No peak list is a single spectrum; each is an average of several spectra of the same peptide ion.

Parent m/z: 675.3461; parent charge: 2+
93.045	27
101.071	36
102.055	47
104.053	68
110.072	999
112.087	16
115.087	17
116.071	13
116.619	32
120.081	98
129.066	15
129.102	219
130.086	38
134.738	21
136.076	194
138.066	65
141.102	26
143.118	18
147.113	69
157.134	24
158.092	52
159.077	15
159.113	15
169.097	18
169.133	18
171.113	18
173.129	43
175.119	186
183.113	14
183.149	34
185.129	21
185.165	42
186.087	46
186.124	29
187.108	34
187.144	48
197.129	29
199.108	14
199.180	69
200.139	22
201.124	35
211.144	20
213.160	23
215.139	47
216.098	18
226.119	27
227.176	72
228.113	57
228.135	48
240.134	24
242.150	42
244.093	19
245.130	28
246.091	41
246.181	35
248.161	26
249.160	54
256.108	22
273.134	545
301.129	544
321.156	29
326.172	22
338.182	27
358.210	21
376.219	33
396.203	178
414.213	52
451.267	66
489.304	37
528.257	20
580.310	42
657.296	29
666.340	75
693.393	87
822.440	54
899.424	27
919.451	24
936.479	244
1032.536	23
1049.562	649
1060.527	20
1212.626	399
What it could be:
  HYLNELELYR	high
Modified residues: none | Elemental formula: C62H92N16O18 | Bond coverage: 9 of 9 | Source protein: Adenylate cyclase (cyaA, P00936) | Residues the ladder does not order: none
Peaks accounted for: [(102.055, "immonium E"), (110.072, "immonium H"), (112.087, "immonium R-NH3"), (136.076, "immonium Y"), (158.092, "y(1)-NH3"), (175.119, "y(1)"), (200.139, "internal LN-CO"), (216.098, "internal NE-CO"), (228.135, "internal LN"), (244.093, "internal NE"), (273.134, "a(2)"), (301.129, "b(2)"), (321.156, "y(2)-NH3"), (338.182, "y(2)"), (396.203, "b(3)-H2O"), (414.213, "b(3)"), (451.267, "y(3)"), (528.257, "b(4)"), (580.310, "y(4)"), (657.296, "b(5)"), (666.340, "precursor-H2O(2+)"), (693.393, "y(5)"), (822.440, "y(6)"), (899.424, "b(7)"), (919.451, "y(7)-NH3"), (936.479, "y(7)"), (1032.536, "y(8)-NH3"), (1049.562, "y(8)"), (1212.626, "y(9)")]

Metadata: Organism: Escherichia coli. Note that fragmentation was by HCD.